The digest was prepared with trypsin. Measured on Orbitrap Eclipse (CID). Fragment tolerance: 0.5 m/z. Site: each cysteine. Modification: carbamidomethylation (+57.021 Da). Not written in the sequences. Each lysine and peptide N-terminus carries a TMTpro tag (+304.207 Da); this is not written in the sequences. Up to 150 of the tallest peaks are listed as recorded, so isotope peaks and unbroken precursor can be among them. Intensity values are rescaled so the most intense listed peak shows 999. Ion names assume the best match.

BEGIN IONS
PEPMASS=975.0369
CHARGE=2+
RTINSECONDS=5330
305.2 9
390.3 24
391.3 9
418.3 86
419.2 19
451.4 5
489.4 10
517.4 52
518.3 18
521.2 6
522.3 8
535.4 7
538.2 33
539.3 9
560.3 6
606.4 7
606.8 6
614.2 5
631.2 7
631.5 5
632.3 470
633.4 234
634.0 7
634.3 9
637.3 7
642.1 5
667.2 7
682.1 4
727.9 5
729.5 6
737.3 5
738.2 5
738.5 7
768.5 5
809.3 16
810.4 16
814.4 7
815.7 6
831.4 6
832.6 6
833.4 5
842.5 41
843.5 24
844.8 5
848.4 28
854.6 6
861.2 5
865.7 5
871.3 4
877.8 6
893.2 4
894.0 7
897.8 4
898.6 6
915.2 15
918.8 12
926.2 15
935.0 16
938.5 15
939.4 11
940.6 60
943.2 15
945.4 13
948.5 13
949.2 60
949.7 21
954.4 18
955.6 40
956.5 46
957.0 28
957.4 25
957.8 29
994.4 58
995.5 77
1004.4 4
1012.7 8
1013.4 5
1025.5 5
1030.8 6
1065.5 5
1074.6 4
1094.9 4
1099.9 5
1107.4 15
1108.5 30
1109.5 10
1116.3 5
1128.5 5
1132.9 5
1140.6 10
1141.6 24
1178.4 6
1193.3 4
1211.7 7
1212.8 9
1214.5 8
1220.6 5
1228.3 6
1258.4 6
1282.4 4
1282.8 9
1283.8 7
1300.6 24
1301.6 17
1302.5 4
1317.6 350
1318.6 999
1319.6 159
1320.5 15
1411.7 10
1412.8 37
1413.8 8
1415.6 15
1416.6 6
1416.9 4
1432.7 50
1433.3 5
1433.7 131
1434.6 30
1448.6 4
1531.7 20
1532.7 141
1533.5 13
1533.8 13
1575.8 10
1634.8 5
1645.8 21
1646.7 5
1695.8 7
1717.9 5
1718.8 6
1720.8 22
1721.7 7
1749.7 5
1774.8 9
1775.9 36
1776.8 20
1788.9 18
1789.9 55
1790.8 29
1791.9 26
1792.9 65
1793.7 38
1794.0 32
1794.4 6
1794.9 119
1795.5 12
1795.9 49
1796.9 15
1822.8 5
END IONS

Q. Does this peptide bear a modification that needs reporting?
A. No reportable modification.

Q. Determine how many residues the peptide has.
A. Number of residues: 15.

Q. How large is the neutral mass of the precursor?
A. The calculation (m/z − 1.00728) × 2 returns 1948.059 Da.

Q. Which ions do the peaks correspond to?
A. 632.3 b3, 1317.6 y12, 633.4 b3 isotope, 418.3 b1, 994.4 y9, 517.4 b2, 1432.7 y13, 842.5 b5, 955.6 b6, 538.2 y4, 390.3 a1, 843.5 b5 isotope, 1300.6 y12-NH3, 1645.8 b13, 1531.7 y14, 419.2 b1 isotope, 518.3 b2 isotope, 1301.6 y12-NH3 isotope, 539.3 y4 isotope, 1646.7 b13 isotope

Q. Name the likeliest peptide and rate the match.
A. LVDPLLGQAAEYAER 0.99

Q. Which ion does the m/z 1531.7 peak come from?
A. The m/z 1531.7 peak is y14, meaning the last 14 residues (VDPLLGQAAEYAER), charge 1+.

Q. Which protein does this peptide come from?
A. Arsenical pump-driving ATPase (KY5_4333c, A0A291QCC1), residues 266 to 280.

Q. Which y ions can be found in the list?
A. y4, y9, y12, y13 and y14.

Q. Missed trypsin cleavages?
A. None were missed.